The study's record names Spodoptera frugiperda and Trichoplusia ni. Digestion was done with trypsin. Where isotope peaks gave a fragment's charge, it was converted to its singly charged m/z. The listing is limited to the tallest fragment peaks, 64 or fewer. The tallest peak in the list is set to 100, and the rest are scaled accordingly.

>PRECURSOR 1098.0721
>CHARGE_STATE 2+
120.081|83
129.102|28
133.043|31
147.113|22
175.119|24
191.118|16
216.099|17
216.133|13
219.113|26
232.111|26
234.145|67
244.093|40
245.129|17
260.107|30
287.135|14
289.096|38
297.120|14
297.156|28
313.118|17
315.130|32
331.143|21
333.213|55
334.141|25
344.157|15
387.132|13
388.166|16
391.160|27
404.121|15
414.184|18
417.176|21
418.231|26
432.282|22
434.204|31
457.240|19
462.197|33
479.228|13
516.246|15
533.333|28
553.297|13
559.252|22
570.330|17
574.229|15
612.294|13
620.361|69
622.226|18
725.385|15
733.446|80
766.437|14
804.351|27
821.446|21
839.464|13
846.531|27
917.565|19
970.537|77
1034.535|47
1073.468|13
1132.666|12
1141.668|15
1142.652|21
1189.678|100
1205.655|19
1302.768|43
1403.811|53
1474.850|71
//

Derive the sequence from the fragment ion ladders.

The precursor m/z of 1098.0721 at charge 2+ translates to a neutral mass of 2194.130 Da.

We read the y series from the C-terminus, starting from water plus a proton (19.018):
y1 147.113: +128.095 = K
y2 234.145: +87.032 = S
y3 333.213: +99.068 = V
y4 432.282: +99.069 = V
y5 533.333: +101.051 = T
y6 620.361: +87.028 = S
y7 733.446: +113.085 = L/I
y8 846.531: +113.085 = L/I
y9 917.565: +71.034 = A
y11 1132.666: +215.101 = a mass that would fit N + T, or Q + S
y12 1189.678: +57.012 = G
y13 1302.768: +113.090 = L/I
y14 1403.811: +101.043 = T
y15 1474.850: +71.039 = A
Remaining mass between the last y ion and MH+: 720.29 = residues left unassigned

The b series is read from the N-terminus and starts from a proton (1.007):
b2 219.113: +218.106 = a mass that would fit A + F
b3 334.141: +115.028 = D
b4 391.160: +57.019 = G
b5 462.197: +71.037 = A
b6 622.226: +160.029 = C(+57.02)

Across the two ladders, b 622.226 to the complement of y 1474.850: 99.07 = V

The steps fix [218.106]DGAC[Carbamidomethyl]VATLG[215.101]ALLSTVVSK, where a mass stands for residues that they leave open. L = Leu or Ile.

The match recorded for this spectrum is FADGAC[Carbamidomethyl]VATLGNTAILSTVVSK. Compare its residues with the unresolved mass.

- FA: calculated 218.106, observed 218.106
- NT: calculated 215.091, observed 215.101
Its calculated mass is 2194.130 Da, and the precursor gives 2194.130.

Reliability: almost certain, 99%
Assignments: 120.08 (immonium F), 129.10 (y1-H2O), 133.04 (immonium C(cam)), 147.11 (y1), 191.12 (a2), 216.10 (int NT), 216.13 (y2-H2O), 219.11 (b2), 232.11 (int C[Carbamidomethyl]V-CO), 234.15 (y2), 244.09 (int ADG), 260.11 (int C[Carbamidomethyl]V), 287.14 (int NTA), 289.10 (int GAC[Carbamidomethyl]), 315.13 (int ADGA), 331.14 (int AC[Carbamidomethyl]V), 333.21 (y3), 334.14 (b3), 344.16 (int GNTA), 388.17 (int GAC[Carbamidomethyl]V), 391.16 (b4), 404.12 (int DGAC[Carbamidomethyl]), 432.28 (y4), 434.20 (a5), 462.20 (b5), 533.33 (y5), 620.36 (y6), 622.23 (b6), 733.45 (y7), 846.53 (y8), 917.57 (y9), 1132.67 (y11), 1189.68 (y12), 1302.77 (y13), 1403.81 (y14), 1474.85 (y15)